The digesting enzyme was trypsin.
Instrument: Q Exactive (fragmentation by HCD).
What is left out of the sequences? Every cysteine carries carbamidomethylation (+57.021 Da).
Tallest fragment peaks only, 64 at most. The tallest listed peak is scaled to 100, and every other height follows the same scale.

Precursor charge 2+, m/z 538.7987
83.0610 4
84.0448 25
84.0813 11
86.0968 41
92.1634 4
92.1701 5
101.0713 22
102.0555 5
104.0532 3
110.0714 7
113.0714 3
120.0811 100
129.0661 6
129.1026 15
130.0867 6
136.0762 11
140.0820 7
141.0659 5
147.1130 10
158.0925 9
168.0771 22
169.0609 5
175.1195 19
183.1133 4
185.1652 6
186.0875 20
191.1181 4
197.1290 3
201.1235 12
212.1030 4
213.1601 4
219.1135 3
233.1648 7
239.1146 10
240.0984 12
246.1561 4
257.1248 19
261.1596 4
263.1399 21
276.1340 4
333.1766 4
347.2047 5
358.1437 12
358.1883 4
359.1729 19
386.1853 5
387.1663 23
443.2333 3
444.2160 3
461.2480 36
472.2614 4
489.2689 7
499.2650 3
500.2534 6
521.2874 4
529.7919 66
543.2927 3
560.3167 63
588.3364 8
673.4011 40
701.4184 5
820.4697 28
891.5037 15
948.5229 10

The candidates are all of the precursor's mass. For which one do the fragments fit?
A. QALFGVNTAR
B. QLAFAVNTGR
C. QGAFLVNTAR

Best fit: C
Ion types: b and y; matched: 6 for A, 2 for B and 11 for C.

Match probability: 99%
Ions assigned: 175.1195 (y1+), 246.1561 (y2+), 347.2047 (y3+), 461.2480 (y4+), 560.3167 (y5+), 673.4011 (y6+), 820.4697 (y7+), 891.5037 (y8+), 948.5229 (y9+), 186.0875 (b2+), 257.1248 (b3+), 443.2333 (y4-H2O+), 543.2927 (y5-NH3+), 168.0771 (b2-H2O+), 169.0609 (b2-NH3+), 239.1146 (b3-H2O+), 240.0984 (b3-NH3+), 386.1853 (b4-H2O+), 387.1663 (b4-NH3+), 499.2650 (b5-H2O+), 500.2534 (b5-NH3+), 101.0713 (a1+), 158.0925 (a2+), 529.7919 (precursor-H2O++), 129.0661 (int(GA)), 185.1652 (int(LV-CO)), 191.1181 (int(AF-CO)), 213.1601 (int(LV)), 219.1135 (int(AF)), 233.1648 (int(FL-CO)), 261.1596 (int(FL)), 276.1340 (int(GAF)), 84.0448 (imm Q-NH3), 86.0968 (imm L/I), 120.0811 (imm F)